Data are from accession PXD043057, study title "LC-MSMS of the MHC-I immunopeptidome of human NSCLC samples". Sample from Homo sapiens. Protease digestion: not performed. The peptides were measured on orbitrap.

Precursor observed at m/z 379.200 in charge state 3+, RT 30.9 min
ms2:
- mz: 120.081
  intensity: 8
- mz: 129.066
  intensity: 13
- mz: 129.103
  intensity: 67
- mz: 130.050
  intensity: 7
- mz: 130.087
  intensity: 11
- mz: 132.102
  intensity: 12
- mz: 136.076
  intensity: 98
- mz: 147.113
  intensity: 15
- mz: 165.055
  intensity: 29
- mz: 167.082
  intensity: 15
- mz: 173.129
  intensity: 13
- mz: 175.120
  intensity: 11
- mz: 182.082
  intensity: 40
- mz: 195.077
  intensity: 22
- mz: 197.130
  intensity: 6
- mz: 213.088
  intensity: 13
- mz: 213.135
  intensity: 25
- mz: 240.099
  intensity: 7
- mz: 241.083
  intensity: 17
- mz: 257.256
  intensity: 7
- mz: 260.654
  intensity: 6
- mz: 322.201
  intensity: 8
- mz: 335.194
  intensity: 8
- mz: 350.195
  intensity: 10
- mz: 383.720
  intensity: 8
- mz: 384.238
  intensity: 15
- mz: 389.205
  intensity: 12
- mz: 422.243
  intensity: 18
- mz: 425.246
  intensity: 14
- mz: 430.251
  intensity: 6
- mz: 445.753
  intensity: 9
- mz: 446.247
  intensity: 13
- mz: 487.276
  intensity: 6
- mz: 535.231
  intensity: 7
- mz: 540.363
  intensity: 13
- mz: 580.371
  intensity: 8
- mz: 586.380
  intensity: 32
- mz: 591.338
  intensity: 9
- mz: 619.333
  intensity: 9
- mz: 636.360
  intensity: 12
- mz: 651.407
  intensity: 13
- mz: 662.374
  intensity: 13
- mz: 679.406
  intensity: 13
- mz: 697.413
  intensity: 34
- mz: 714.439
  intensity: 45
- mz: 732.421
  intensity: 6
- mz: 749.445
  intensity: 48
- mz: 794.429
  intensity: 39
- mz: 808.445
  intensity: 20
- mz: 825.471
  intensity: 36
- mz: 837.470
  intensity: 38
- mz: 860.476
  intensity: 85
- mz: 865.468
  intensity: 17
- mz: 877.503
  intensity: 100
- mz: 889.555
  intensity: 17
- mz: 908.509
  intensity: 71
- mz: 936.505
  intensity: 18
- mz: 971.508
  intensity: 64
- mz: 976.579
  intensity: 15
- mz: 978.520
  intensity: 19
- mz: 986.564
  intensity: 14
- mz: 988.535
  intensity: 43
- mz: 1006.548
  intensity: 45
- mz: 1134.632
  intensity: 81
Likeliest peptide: EEQLRRAAY - 99%
Mods: none; Theoretical neutral mass: 1134.5782 Da; Intensity explained: 37%; Bonds covered: 5 of 8; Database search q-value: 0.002
Peak labels:
y7 877.503
imm. Y 136.076
y7-17 860.476
y6 749.445
y8 1006.548
y8-18 988.535
y1 182.082
b6-18 794.429
b8-18 936.505
b2-18 241.083
b7-18 865.468
y5 636.360
y5-17 619.333
y6-17 732.421